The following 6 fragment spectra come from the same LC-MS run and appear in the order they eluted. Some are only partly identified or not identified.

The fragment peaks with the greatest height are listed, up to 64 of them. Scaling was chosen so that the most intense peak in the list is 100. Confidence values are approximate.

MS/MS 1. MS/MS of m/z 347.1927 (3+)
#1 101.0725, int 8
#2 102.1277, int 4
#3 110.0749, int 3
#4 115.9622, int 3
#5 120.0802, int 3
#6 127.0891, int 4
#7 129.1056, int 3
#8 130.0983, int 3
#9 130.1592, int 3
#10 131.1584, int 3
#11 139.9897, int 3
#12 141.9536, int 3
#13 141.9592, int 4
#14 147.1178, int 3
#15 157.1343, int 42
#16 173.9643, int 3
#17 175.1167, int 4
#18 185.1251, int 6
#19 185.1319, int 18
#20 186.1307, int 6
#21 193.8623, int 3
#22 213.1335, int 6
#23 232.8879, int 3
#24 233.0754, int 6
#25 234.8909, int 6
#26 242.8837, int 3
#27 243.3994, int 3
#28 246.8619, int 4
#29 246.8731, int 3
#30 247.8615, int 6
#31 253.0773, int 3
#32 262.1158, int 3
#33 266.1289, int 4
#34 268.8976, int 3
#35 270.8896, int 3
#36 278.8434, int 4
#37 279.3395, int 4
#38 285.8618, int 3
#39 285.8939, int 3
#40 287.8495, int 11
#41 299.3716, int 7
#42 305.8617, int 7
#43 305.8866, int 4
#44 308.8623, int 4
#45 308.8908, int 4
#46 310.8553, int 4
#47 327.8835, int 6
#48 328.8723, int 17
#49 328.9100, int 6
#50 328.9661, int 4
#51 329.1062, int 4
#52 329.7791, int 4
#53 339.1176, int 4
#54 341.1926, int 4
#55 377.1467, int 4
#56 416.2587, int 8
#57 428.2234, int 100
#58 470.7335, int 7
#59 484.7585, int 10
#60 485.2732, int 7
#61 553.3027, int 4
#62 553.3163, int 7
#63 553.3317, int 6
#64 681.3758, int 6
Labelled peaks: 101.0725 is imm. Q, 157.1343 is a2, 175.1167 is y1, 185.1251 is b2, 341.1926 is y5++, 416.2587 is y3, 428.2234 is y7++, 484.7585 is y8++, 553.3163 is y4, 681.3758 is y5
Potential peptides:
#1 ALSSQHQIR [favoured]

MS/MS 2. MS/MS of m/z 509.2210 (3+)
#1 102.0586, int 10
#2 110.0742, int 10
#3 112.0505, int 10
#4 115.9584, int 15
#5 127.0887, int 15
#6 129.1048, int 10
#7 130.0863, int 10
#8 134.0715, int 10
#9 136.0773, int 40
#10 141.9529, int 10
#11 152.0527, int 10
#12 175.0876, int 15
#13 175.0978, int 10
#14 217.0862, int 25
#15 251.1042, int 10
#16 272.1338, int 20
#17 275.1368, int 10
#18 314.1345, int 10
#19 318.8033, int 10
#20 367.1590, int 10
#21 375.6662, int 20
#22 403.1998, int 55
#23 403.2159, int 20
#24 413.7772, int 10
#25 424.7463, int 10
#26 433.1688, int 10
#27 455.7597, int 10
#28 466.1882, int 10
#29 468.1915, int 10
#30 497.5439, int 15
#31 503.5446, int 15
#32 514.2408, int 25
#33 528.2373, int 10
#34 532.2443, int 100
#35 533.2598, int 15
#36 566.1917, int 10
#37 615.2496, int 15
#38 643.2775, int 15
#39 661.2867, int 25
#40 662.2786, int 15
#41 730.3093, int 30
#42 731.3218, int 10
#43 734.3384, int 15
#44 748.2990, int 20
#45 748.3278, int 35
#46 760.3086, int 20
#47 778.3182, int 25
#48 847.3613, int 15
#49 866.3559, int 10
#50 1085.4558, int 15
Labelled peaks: 110.0742 is imm. H, 136.0773 is imm. Y, 175.0876 is a2, 251.1042 is internal-SY, 272.1338 is y2-NH3, 403.1998 is y3, 433.1688 is b8++, 503.5446 is parent-NH3+++, 514.2408 is y4-H2O, 528.2373 is b5, 532.2443 is y4, 615.2496 is b6, 643.2775 is y5-H2O, 661.2867 is y5, 662.2786 is y11++, 730.3093 is y6-H2O, 731.3218 is y6-H2O isotope, 748.3278 is y6, 760.3086 is b7-H2O, 778.3182 is b7, 847.3613 is b8-H2O, 1085.4558 is y9
Potential peptides:
#1 AMTHSSYSEENNR [secure]

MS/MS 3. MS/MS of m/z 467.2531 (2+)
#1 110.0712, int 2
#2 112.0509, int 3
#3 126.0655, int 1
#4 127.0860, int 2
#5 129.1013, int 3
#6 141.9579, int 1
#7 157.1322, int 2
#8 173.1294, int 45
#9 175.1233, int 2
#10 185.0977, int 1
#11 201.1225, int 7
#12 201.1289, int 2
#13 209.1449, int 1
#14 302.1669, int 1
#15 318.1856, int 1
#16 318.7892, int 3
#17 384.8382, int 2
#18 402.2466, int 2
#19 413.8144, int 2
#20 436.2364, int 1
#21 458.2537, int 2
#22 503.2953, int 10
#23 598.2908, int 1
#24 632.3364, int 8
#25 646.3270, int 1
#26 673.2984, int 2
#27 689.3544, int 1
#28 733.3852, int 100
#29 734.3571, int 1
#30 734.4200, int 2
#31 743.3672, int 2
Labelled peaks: 173.1294 is a2, 175.1233 is y1, 201.1225 is b2, 302.1669 is b3, 402.2466 is y3, 458.2537 is parent-H2O++, 503.2953 is y4, 632.3364 is y5, 733.3852 is y6
Potential peptides:
#1 TVTETNLR [probable]

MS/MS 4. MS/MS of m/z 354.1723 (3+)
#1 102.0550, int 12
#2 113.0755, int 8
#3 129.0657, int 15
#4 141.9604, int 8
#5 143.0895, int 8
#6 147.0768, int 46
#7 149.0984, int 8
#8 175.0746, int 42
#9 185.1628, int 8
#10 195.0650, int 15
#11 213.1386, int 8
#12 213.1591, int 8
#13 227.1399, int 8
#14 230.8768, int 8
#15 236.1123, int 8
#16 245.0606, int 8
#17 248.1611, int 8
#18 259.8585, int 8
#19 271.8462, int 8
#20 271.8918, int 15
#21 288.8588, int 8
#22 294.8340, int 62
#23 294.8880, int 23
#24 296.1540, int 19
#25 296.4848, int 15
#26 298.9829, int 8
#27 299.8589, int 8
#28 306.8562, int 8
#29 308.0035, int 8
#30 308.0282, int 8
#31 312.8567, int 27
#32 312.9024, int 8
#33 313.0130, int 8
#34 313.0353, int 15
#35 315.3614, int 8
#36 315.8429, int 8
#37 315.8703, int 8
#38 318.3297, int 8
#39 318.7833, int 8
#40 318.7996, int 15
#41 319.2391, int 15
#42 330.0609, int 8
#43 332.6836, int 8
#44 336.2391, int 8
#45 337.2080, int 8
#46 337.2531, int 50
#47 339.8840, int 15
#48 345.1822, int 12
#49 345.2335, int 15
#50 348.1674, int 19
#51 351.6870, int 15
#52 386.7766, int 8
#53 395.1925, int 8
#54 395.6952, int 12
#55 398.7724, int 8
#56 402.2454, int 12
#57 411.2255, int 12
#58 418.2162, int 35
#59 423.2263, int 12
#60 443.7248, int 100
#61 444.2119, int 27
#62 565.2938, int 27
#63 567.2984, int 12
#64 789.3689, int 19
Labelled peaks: 147.0768 is a2, 175.0746 is b2, 296.1540 is y7+++, 296.4848 is y7+++ isotope, 348.1674 is parent-H2O+++, 351.6870 is y5++, 395.1925 is y6++, 418.2162 is y3, 443.7248 is y7++, 565.2938 is y4, 789.3689 is y6
Potential peptides:
#1 SSPSHFGWR [favoured]

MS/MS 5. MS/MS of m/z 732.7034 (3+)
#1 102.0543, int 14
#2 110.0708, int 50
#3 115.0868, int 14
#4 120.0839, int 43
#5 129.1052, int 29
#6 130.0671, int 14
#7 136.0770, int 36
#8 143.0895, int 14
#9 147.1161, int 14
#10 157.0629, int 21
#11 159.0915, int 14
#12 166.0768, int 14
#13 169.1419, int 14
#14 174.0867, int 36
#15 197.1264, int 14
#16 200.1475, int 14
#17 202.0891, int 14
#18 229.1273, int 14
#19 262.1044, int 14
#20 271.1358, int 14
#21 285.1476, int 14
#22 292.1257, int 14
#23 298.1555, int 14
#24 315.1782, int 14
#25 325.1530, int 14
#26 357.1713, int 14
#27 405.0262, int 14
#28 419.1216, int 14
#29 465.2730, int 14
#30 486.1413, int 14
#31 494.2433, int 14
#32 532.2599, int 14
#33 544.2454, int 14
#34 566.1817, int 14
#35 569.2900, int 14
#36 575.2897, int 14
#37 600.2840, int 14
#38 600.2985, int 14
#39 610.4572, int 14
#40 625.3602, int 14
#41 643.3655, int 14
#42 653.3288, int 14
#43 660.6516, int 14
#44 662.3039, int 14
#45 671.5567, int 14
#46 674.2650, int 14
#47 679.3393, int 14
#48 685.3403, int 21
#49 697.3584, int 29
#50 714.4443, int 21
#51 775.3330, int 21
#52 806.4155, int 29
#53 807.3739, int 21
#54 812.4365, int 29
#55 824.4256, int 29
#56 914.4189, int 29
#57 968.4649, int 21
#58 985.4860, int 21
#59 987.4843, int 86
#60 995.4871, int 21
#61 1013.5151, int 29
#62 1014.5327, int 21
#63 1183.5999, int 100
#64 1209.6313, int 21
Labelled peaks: 102.0543 is imm. E, 110.0708 is imm. H, 129.1052 is y1-H2O, 136.0770 is imm. Y, 147.1161 is y1, 174.0867 is a2, 202.0891 is b2, 298.1555 is b3-NH3, 315.1782 is b3, 494.2433 is y8++, 575.2897 is internal-PVYQS, 679.3393 is y6-NH3, 806.4155 is y7-H2O, 807.3739 is y7-NH3, 824.4256 is y7, 914.4189 is b8, 987.4843 is y8, 995.4871 is b9-H2O, 1013.5151 is b9, 1014.5327 is b9 isotope, 1183.5999 is y10, 1209.6313 is b11
Potential peptides:
#1 NSLLEYHGVPVYQSMSMLK [favoured]

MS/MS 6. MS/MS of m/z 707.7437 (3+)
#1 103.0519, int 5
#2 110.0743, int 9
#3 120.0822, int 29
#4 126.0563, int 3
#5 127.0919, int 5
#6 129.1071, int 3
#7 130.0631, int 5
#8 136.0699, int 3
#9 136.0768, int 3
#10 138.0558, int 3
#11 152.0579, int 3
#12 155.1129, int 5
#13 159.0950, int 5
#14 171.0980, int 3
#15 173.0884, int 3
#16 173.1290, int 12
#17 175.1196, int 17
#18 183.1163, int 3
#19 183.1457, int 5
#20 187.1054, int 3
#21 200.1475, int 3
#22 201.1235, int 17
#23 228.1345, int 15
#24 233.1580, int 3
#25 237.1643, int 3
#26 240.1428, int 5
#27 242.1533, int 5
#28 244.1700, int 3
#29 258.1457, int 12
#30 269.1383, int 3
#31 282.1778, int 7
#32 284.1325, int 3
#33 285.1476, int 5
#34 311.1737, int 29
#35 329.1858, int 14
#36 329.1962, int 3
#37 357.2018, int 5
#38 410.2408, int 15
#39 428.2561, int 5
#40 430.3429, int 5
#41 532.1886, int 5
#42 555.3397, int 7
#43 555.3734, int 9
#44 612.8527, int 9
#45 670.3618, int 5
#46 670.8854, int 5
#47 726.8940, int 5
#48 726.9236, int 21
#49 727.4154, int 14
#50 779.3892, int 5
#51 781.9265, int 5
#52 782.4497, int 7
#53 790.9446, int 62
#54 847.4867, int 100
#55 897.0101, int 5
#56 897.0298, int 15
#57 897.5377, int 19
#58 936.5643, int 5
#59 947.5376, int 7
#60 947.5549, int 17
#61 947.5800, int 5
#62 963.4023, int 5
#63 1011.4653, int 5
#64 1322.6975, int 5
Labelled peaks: 173.1290 is internal-VT-CO, 175.1196 is y1, 183.1163 is internal-VT-H2O, 201.1235 is internal-VT, 228.1345 is b3, 242.1533 is internal-IQ, 258.1457 is internal-GVT, 311.1737 is b4-H2O, 329.1858 is b4, 410.2408 is b5-H2O, 428.2561 is b5, 555.3734 is y5, 612.8527 is y11++, 670.3618 is y12++, 726.9236 is y13++, 727.4154 is y13++ isotope, 781.9265 is y14-H2O++, 782.4497 is b8, 790.9446 is y14++, 847.4867 is y15++, 897.0101 is y16++, 897.5377 is b9, 936.5643 is y8-NH3, 947.5376 is y17++, 1322.6975 is y12-NH3
Potential peptides:
#1 AGVTVIQIDEAALREGLPLR [probable]

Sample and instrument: Taxonomy: Cannabis sativa. The sample: material: hypocotyl; treatment: control. The digesting enzyme was trypsin. MS2 spectra: CID, acquired on TripleTOF 6600.